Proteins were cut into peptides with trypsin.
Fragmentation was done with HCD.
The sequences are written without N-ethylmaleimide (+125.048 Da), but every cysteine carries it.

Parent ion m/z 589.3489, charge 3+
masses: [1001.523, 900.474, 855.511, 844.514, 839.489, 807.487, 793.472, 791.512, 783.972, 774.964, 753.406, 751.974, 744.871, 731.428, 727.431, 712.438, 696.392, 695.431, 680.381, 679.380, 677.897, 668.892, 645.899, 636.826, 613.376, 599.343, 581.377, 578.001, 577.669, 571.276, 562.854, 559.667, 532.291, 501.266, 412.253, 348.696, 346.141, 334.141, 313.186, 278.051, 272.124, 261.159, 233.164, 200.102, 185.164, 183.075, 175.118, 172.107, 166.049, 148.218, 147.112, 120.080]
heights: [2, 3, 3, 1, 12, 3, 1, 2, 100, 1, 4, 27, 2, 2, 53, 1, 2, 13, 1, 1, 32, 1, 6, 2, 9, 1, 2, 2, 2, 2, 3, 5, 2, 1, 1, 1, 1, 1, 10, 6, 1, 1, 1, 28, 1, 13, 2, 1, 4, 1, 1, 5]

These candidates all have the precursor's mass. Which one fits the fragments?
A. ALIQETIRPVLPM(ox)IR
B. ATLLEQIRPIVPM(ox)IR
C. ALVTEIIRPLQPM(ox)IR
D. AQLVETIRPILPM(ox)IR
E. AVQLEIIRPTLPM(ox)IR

D. Looking at matched b and y ions, we get 2 for A, 2 for B, 2 for C, 11 for D and 5 for E.

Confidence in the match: confident
Assignments: a2 at 172.107, y1 at 175.118, b2-NH3 at 183.075, b2 at 200.102, b3 at 313.186, b4 at 412.253, y4 at 532.291, y9 2+ at 562.854, y5-CH4SO at 581.377, y10 2+ at 613.376, y11-CH4SO 2+ at 645.899, y11-H2O 2+ at 668.892, y11 2+ at 677.897, y12-CH4SO 2+ at 695.431, y12 2+ at 727.431, y13-CH4SO 2+ at 751.974, y13-H2O 2+ at 774.964, y13 2+ at 783.972, y7-CH4SO at 791.512, y14-NH3 2+ at 839.489, y7 at 855.511